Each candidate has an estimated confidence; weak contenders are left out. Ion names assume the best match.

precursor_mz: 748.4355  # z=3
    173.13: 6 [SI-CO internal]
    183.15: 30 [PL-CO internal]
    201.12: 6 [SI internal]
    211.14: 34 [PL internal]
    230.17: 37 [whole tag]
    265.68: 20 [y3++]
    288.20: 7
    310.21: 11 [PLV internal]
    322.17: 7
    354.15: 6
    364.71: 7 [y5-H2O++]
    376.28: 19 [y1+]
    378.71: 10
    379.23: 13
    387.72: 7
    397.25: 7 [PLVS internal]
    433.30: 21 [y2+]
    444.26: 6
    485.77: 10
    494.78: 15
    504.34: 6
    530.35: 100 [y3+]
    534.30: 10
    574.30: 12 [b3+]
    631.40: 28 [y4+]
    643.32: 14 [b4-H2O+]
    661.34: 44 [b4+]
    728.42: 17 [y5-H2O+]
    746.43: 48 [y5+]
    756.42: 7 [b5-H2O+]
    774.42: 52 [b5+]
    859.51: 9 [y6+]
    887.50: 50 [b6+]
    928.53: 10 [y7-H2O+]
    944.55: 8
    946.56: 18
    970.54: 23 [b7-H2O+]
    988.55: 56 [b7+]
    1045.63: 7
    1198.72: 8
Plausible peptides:
- (tmt)-ESQSILTPLVSLDTPGK(tmt) [firm]
Theoretical neutral mass: 2242.2826 Da | Cleavages seen: 11 of 16 | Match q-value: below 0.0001 | Residues the ladder does not order: E1-Q3, P8-S11

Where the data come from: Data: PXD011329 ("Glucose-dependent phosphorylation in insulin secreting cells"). The sample was prepared from Rattus norvegicus. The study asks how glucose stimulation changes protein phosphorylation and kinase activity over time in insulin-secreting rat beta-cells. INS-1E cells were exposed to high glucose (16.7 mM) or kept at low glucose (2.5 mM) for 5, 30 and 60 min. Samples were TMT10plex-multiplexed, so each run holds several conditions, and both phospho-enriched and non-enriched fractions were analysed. Experimental condition: strain: INS-1E; material: cell lysate; medium: Krebs-Ringer bicarbonate HEPES buffer; multiplexed conditions: high glucose 16.7 mM and low glucose 2.5 mM at 5, 30 and 60 min. Digested with trypsin. Measurements were performed with LTQ Orbitrap Elite as the instrument.